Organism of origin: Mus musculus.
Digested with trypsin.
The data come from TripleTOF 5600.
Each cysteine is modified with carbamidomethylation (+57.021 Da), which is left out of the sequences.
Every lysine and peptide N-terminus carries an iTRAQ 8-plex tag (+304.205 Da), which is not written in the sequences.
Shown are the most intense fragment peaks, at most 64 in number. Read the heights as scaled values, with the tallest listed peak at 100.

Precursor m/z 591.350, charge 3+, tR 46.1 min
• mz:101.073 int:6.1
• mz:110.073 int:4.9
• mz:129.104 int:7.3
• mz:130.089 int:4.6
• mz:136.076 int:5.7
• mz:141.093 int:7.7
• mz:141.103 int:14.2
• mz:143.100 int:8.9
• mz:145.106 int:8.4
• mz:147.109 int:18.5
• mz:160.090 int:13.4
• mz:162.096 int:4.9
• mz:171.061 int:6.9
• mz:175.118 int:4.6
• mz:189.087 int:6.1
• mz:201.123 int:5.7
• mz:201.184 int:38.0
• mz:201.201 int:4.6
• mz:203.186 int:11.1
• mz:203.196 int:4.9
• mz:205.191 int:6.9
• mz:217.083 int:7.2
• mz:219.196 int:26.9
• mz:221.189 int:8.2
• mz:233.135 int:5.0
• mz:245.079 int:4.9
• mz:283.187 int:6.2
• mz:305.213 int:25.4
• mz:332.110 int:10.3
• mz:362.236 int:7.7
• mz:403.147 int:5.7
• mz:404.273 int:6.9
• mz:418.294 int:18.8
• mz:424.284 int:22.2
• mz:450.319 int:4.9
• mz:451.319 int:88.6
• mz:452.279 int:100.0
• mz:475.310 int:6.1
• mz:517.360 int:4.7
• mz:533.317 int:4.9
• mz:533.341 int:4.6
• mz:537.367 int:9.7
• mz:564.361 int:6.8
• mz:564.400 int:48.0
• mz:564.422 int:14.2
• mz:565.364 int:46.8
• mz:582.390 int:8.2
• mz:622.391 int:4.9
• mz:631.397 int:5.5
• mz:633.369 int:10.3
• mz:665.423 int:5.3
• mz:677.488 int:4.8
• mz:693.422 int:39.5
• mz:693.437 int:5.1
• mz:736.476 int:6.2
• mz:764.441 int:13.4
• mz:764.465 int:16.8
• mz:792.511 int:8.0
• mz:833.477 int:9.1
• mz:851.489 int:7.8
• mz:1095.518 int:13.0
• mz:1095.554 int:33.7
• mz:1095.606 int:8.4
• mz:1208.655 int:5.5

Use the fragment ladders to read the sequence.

Precursor m/z 591.350, charge 3+, neutral mass 1771.028 Da.

Beginning at water plus a proton (19.018), read the y ions from the C-terminus:
y1 451.319: +432.301 = K(+304.21)
y2 564.400: +113.081 = L/I
y3 677.488: +113.088 = L/I
y4 792.511: +115.023 = D
Subtract the last y ion from the whole peptide (MH+): 979.52 = a stretch of undetermined residues

We read the b series from the N-terminus, starting from a proton (1.007):
b1 452.279: +451.272 = F with the terminal +304.21
b2 565.364: +113.085 = L/I
b3 693.422: +128.058 = Q
b4 764.465: +71.043 = A
b5 851.489: +87.024 = S
b7 1095.554: +244.065 = maybe D + E; order not shown
b8 1208.655: +113.101 = L/I
Spacing between the final b ion and MH+ minus water: 545.37 = maybe K(+304.21) + L/I; order not shown

Joining the ladders at b 851.489 and y 792.511: 129.04 = E

The peptide comes out as FLQASEDLLK, calculated mass 1771.034 Da. Caveat: nothing in these steps tells L from I.

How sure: near certain
Assignments: 451.319: y1+, 564.400: y2+, 677.488: y3+, 792.511: y4+, 452.279: b1+, 565.364: b2+, 693.422: b3+, 764.465: b4+, 851.489: b5+, 1095.554: b7+, 1208.655: b8+, 833.477: b5-H2O+, 424.284: a1+, 537.367: a2+, 665.423: a3+, 189.087: internal SE-CO, 217.083: internal SE, 332.110: internal SED, 403.147: internal ASED, 305.213: intact tag